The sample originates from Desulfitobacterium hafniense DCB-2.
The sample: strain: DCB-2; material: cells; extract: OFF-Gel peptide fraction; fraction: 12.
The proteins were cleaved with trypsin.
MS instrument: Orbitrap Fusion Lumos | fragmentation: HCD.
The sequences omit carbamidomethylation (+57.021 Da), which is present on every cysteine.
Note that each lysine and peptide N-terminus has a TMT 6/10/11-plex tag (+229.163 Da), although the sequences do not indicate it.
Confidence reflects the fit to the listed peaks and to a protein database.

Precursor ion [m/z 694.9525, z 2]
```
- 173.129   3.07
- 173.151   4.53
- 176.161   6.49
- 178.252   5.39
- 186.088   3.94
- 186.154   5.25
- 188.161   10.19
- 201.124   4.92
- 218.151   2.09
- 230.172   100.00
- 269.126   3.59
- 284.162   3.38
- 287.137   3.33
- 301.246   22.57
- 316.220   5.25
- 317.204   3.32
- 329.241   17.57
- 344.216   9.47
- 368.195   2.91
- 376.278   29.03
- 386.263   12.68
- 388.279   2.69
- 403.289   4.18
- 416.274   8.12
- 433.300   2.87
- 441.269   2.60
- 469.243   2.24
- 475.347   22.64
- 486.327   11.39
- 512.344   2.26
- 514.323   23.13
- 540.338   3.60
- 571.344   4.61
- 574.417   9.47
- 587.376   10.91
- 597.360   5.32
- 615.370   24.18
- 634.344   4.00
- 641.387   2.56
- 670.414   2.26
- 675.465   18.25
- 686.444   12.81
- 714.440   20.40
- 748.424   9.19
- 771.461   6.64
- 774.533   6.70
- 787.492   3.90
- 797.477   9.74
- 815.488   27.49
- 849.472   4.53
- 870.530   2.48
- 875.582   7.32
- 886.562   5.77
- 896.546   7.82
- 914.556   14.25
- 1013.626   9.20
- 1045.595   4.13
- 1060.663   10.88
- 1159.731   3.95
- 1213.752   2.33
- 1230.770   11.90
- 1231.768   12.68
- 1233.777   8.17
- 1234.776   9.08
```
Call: VGQTVTVVK
Est. probability: 99%
Calculated mass: 1387.8804 Da
Mass error: +7.2 ppm
Explained intensity: 72%
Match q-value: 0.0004
Protein match: FeoA family protein (Dhaf_3460, B8FQ17)
Protein positions: 9-17
Species: Desulfitobacterium hafniense
Observed mass: 1387.890 Da
Identified fragments: 173.129 -> internal TV-CO | 186.088 -> internal GQ | 201.124 -> internal TV | 230.172 -> intact tag | 269.126 -> internal GQT-H2O | 287.137 -> internal GQT | 301.246 -> a1 | 329.241 -> b1 | 376.278 -> y1 | 386.263 -> b2 | 475.347 -> y2 | 486.327 -> a3 | 514.323 -> b3 | 574.417 -> y3 | 587.376 -> a4 | 597.360 -> b4-H2O | 615.370 -> b4 | 675.465 -> y4 | 686.444 -> p-NH3++ | 714.440 -> b5 | 774.533 -> y5 | 787.492 -> a6 | 797.477 -> b6-H2O | 815.488 -> b6 | 875.582 -> y6 | 886.562 -> a7 | 896.546 -> b7-H2O | 914.556 -> b7 | 1013.626 -> b8 | 1060.663 -> y8